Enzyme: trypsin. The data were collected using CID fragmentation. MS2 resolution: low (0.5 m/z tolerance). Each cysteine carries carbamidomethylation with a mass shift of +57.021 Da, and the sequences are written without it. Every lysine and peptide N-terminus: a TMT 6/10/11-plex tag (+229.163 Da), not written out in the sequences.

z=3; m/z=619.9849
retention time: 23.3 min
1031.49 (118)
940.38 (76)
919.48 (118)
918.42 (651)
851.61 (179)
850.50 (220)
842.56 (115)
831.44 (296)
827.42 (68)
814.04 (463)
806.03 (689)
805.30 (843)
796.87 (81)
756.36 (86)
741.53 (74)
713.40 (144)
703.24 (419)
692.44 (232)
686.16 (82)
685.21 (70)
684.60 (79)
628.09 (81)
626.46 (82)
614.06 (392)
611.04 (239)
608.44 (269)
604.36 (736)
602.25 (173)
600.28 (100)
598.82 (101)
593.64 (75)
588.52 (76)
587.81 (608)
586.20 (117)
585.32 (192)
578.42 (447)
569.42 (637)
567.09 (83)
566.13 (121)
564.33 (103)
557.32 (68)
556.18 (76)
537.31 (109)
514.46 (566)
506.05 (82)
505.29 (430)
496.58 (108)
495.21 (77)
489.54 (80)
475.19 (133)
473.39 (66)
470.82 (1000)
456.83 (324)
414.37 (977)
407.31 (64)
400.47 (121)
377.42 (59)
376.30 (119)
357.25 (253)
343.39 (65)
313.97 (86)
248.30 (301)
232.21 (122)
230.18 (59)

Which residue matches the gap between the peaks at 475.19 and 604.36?
A gap of 129.17 fits glutamate (E), residue mass 129.04.

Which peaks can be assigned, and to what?
470.82 b6++
414.37 b5++
604.36 y5+
918.42 y8+
569.42 b8-H2O++
514.46 b7++ or b2+
814.04 b12++
578.42 b8++
505.29 b7-H2O++
703.24 y6+
614.06 prec-H2O+++
831.44 y7+
357.25 b4++
692.44 b10++
585.32 b3+
713.40 b4+
475.19 y4+
232.21 y2+
919.48 y8+ isotope
1031.49 y9+
842.56 b13++
756.36 b11++
628.09 b9++
940.38 b6+
741.53 y13++
827.42 b5+
407.31 y7-H2O++

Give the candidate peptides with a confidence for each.
FHAQNLSQVEQDGR
Est. probability: 99%
Other candidates: -

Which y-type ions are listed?
y2, y4, y5, y6, y7, y8, y9 and y13.

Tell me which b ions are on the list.
b3, b4, b5, b6, b8, b9, b10, b11, b12 and b13.

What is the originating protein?
Beta-2 adrenergic receptor (Adrb2, P18762, Mus musculus), residues 240 to 253.